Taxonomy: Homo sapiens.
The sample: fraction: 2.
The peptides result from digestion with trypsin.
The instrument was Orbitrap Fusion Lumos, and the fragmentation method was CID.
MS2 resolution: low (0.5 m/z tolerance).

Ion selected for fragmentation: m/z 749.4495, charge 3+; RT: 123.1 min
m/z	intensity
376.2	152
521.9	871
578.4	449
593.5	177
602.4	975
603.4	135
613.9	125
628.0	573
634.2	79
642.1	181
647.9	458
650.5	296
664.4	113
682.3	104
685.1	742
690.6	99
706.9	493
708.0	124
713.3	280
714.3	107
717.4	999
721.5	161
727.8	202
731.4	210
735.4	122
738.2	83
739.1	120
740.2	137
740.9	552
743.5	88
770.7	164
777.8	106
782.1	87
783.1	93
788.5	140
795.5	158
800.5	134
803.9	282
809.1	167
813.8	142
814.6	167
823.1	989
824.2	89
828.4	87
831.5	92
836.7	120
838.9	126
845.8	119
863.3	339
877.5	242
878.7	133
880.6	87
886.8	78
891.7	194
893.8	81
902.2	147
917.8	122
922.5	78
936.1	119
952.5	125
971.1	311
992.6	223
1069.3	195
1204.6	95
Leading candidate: (tmt)-K(tmt)NILDLVNEFPEK(tmt)
Reliability: high
Calculated monoisotopic mass: 2245.3291 Da
Intensity explained: 37%
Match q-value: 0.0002
From protein: Oxidoreductase NAD-binding domain-containing protein 1 (OXNAD1, Q96HP4)
Protein positions: 226-238
Protein's organism: Homo sapiens
Residues whose order the peaks leave open: K1-I3, L4-D5, E9-F10, P11-E12
Fragment assignments: 376.2 is y1 | 521.9 is b5 2+ | 578.4 is b6 2+ | 602.4 is y3 | 603.4 is y3 13C | 628.0 is b7 2+ | 685.1 is b8 2+ | 743.5 is precursor-H2O 3+ | 814.6 is b3 | 823.1 is b10 2+ | 936.1 is b12 2+ | 992.6 is y6 | 1204.6 is y8